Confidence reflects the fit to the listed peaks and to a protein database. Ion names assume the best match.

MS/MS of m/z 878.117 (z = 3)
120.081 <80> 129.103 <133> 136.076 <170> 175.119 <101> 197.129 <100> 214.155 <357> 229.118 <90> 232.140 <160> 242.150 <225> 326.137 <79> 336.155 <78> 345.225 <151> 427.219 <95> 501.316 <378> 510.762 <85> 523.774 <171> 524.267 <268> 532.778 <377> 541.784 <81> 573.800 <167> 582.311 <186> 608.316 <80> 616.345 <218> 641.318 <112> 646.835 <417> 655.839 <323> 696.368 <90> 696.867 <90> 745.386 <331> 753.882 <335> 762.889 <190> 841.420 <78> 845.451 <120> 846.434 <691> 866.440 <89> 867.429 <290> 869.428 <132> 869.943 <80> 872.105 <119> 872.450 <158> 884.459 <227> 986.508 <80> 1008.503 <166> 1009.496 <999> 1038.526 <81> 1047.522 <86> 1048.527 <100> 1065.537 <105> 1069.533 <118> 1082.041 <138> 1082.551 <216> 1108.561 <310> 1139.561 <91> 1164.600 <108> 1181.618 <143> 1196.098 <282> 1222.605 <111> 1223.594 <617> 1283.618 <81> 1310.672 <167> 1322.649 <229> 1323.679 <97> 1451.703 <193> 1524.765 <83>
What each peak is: [(1009.496, "y9"), (846.434, "y8"), (1223.594, "y11"), (646.835, "b12-H2O 2+"), (501.316, "y5"), (532.778, "b10-H2O 2+"), (214.155, "a2"), (753.882, "b14-H2O 2+"), (745.386, "y7"), (655.839, "b12 2+"), (1108.561, "y10"), (867.429, "b8-NH3"), (1196.098, "y22 2+"), (1322.649, "y12"), (884.459, "b8"), (242.150, "b2"), (616.345, "y6"), (1082.551, "b10"), (1451.703, "y13"), (762.889, "b14 2+"), (582.311, "b11-H2O 2+"), (136.076, "imm Y"), (1310.672, "b12"), (232.140, "y2"), (345.225, "y3"), (1181.618, "b11"), (1082.041, "y20 2+"), (872.105, "prec-H2O 3+"), (641.318, "int PTVEVD"), (1164.600, "b11-NH3"), (1065.537, "b10-NH3"), (175.119, "y1"), (427.219, "int PTVE"), (1139.561, "y21 2+"), (696.867, "b13-NH3 2+"), (696.368, "b6-NH3"), (229.118, "int LD"), (866.440, "b8-H2O"), (1524.765, "b14"), (1038.526, "y19 2+"), (541.784, "b10 2+")]
Hits:
#1 QILDSRGNPTVEVDVYTEN(deam)GVLGR (0.99)
Intensity explained: 78%; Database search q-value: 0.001; Source protein: Enolase (eno, F0RF21); Position in protein: 11-34; Organism: Cellulophaga lytica; Neutral mass: 2631.329 Da; Residues whose order the peaks leave open: Q1-I2, R6-N8, P9-T10, G20-V21

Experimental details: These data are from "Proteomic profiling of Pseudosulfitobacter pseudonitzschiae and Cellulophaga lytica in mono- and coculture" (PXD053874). Species listed for the study: Cellulophaga lytica and Pseudosulfitobacter pseudonitzschiae. The sample: material: cells from agar colonies; medium: RMAR agar (1.2% agar). The digest was prepared with trypsin. Peptides were fragmented with HCD and the spectra were recorded on Orbitrap Exploris 480.